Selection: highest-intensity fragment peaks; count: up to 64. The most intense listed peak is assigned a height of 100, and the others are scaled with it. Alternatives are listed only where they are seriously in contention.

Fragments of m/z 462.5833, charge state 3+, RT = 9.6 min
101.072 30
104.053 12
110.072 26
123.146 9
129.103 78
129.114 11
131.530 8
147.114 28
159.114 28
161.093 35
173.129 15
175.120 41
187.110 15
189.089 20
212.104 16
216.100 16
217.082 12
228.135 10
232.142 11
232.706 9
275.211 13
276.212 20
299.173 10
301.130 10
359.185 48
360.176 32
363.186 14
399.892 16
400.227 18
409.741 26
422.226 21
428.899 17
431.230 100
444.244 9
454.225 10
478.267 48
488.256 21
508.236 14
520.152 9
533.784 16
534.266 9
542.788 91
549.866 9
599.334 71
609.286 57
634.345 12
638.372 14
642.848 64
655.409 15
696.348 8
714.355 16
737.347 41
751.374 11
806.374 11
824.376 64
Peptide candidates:
* TSIEHYPIRNR | confident
Molecular formula: C60H96N20O18 | Calculated monoisotopic mass: 1384.7211 Da | Mass error: +5.0 ppm | Intensity explained: 39% | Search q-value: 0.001 | Measured neutral mass: 1384.728 Da
Fragment ions: 110.072 -> imm H; 129.114 -> imm R; 161.093 -> a2; 175.120 -> y1; 189.089 -> b2; 399.892 -> y9+++; 400.227 -> y9+++ 13C; 409.741 -> y6++; 428.899 -> y10+++; 478.267 -> y7++; 533.784 -> y8-H2O++; 534.266 -> y8-NH3++; 542.788 -> y8++; 599.334 -> y9++; 634.345 -> y10-NH3++; 638.372 -> y5-NH3; 642.848 -> y10++; 655.409 -> y5

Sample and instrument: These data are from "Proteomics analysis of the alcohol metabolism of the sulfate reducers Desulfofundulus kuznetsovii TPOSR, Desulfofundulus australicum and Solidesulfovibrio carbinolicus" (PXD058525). Sample details: material: cells; genotype: wild type; treatment: electron donor: ethanol; dose: 20 mM; medium: sulfate basal medium with cobalt and vitamin B12; time: mid-exponential phase. For digestion, trypsin was used. Measured on Orbitrap Exploris 480 (HCD).